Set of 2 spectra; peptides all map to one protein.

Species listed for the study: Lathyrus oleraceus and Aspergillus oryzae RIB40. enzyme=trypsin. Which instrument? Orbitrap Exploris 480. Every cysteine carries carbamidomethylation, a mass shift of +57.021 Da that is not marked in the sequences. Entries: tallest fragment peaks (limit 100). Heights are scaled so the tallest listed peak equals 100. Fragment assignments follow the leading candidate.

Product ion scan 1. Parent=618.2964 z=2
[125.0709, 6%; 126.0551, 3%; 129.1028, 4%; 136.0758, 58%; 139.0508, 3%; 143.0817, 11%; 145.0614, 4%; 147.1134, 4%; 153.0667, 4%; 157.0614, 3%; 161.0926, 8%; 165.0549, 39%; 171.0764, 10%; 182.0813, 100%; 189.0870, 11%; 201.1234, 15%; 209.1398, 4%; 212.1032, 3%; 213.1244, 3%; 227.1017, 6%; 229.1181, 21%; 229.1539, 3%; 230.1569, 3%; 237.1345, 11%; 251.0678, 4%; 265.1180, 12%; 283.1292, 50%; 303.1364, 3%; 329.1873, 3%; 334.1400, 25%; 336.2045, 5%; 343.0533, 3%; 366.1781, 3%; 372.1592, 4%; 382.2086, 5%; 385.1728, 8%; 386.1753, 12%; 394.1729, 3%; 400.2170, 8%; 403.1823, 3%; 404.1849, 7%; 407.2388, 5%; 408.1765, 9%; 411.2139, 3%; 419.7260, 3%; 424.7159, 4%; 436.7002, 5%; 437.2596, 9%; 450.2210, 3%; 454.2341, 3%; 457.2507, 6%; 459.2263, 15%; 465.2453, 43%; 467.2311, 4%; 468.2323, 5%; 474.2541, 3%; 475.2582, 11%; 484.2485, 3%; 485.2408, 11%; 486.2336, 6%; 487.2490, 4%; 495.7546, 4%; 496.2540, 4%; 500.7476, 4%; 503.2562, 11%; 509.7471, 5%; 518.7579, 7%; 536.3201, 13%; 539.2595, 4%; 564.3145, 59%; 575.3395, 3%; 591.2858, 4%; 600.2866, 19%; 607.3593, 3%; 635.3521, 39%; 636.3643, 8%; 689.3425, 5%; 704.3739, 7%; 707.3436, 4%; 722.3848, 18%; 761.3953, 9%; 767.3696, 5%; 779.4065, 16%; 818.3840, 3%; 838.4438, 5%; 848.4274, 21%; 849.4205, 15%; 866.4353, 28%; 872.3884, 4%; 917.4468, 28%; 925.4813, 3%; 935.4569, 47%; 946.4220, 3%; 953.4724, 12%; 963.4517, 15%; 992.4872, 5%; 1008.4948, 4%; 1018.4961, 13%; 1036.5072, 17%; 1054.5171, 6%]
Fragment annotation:
ion	m/z
y1	182.0813
y2	283.1292
b2	229.1181
b4	465.2453
b5	564.3145
b6	635.3521
b7	722.3848
b8	779.4065
b9	866.4353
b10	953.4724
b11	1054.5171
y2-18	265.1180
b7-18	704.3739
b8-18	761.3953
b9-18	848.4274
b9-18(2+)	424.7159
b10-18	935.4569
b10-18(2+)	468.2323
b11-18	1036.5072
b11-18(2+)	518.7579
a2	201.1234
a5	536.3201
a6	607.3593
a9	838.4438
internal SG	145.0614
internal ST-28	161.0926
internal ST-18	171.0764
internal ST	189.0870
internal VH-28	209.1398
internal VH	237.1345
internal VHV	336.2045
internal EVH	366.1781
internal VHVA	407.2388
Y immonium	136.0758
Peptide matches:
* VEVHVASGSSTY: 99%

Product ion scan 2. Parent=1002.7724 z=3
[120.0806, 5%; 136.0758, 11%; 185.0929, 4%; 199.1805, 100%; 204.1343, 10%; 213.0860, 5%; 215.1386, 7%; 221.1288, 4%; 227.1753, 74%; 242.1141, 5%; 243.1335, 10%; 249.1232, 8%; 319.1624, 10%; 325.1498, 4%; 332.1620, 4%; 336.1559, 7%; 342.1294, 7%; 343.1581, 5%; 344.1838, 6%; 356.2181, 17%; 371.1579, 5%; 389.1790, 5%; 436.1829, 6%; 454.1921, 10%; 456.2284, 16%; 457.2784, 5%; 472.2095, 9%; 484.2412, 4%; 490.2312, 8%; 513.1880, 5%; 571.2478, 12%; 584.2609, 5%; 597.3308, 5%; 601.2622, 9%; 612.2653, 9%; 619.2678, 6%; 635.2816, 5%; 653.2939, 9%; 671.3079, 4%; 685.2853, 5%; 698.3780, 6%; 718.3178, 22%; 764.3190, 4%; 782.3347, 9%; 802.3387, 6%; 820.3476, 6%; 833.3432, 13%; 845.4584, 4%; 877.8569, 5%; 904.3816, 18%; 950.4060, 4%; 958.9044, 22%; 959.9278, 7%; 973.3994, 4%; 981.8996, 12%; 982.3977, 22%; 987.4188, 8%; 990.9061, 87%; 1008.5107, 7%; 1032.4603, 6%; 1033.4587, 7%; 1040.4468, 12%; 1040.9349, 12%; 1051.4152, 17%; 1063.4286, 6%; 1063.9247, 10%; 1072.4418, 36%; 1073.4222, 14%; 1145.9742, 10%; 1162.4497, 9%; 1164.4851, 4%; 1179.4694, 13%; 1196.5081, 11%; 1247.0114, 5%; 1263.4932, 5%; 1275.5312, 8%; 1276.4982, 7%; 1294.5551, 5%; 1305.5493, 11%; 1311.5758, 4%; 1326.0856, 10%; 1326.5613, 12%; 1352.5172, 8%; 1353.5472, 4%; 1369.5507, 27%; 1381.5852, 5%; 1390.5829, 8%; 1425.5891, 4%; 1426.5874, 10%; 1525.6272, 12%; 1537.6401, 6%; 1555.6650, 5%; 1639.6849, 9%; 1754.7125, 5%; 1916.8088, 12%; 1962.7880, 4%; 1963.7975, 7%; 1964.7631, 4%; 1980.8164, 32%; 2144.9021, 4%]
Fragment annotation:
ion	m/z
y2	204.1343
y3	319.1624
y5	571.2478
y6	718.3178
y7	833.3432
y8	904.3816
y9	1051.4152
y10	1179.4694
y11	1369.5507
y11(2+)	685.2853
y13	1525.6272
y14	1639.6849
y14(2+)	820.3476
y15	1754.7125
y15(2+)	877.8569
y17	1980.8164
y17(2+)	990.9061
y18(2+)	1072.4418
y19(2+)	1145.9742
y20(2+)	1196.5081
y21(2+)	1247.0114
y22(2+)	1275.5312
y24(2+)	1390.5829
b2	227.1753
b3	356.2181
y9-64	987.4188
y10-17	1162.4497
y11-64	1305.5493
y11-17	1352.5172
y17-64	1916.8088
y17-18	1962.7880
y17-17	1963.7975
y17-64(2+)	958.9044
y17-18(2+)	981.8996
y17-17(2+)	982.3977
y18-64(2+)	1040.4468
y18-18(2+)	1063.4286
y18-17(2+)	1063.9247
y24-18(2+)	1381.5852
b6-18	597.3308
b7-18	698.3780
b9-18	1008.5107
a2	199.1805
internal LE-28	215.1386
internal TF-28	221.1288
internal LE	243.1335
internal TF	249.1232
internal PED	342.1294
internal LET	344.1838
internal PEDNGV	612.2653
F immonium	120.0806
Y immonium	136.0758
Peptide matches:
* ILETGTTFYPEDNGVW(kyn)QM(ox)ADFDHDGK: 90%

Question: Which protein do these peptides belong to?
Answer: DNA, SC003 (AO090003000935, Q2UK66, Aspergillus oryzae).

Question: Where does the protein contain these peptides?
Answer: ILETGTTFYPEDNGVWQMADFDHDGK (146-171), VEVHVASGSSTY (243-254).

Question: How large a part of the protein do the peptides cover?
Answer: The coverage comes to 38 of 308 residues, or 12%.